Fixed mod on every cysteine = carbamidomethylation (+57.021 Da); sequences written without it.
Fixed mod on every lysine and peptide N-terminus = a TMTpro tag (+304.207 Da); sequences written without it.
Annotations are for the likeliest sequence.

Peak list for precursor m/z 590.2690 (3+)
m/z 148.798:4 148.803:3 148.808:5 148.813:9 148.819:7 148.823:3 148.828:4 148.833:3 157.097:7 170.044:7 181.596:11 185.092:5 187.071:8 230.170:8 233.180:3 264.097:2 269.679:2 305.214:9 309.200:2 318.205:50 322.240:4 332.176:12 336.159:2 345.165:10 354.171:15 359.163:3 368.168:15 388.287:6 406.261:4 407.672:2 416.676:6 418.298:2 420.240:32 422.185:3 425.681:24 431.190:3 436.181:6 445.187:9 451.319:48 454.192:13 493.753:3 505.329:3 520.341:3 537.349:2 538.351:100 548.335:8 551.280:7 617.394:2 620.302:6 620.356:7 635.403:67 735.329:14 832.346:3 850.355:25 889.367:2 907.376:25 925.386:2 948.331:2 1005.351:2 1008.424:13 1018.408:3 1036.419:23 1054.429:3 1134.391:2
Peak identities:
- 451.32: y1 +K
- 538.35: y2 +S
- 269.68: y2 2+
- 635.40: y3 +P
- 318.21: y3 2+
- 420.24: b1 +D
- 551.28: b2 +M
- 948.33: b5 +S(+79.97)DD
- 1005.35: b6 +G
- 1134.39: b7 +E
- 520.34: y2-H2O
- 617.39: y3-H2O
- 309.20: y3-H2O 2+
- 620.30: b3-H3PO4
- 735.33: b4-H3PO4
- 850.36: b5-H3PO4
- 907.38: b6-H3PO4
- 1036.42: b7-H3PO4
- 157.10: internal-PS-CO
- 185.09: internal-PS
- 187.07: internal-GE
- 305.21: tag ion
Best candidate: DMS(+79.97)DDGEPSK [99%]
PTMs: phosphorylation on S3 | Molecular formula: C57[13C]14H116N13[15N]4O30PS | Mass error: -1.8 ppm | Share of listed intensity explained: 63% | Backbone bonds with an ion: 7 of 9 | Source protein: Actin filament-associated protein 1-like 1 (Afap1l1, Q8BZI0) | Location: 85-94 | Organism: Mus musculus

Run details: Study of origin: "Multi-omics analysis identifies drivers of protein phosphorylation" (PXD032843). Sample species: Mus musculus. Urea lysis, reduction/alkylation, Lys-C/trypsin digestion, TMT16plex (heart, kidney) or TMT11plex (liver) labelling with pooled reference channel, Fe-NTA phosphopeptide enrichment; nanoLC on Orbitrap Eclipse/Lumos, SPS-MS3, FAIMS. Conditions of this sample: strain: Collaborative Cross strains (mixed in multiplex); material: heart; treatment: fasted 6 hours; extract: Fe-NTA phosphopeptide enrichment; multiplexed samples: male and female mice of 58 Collaborative Cross strains plus pooled reference. Digestion of the proteins employed trypsin. Acquired with HCD fragmentation.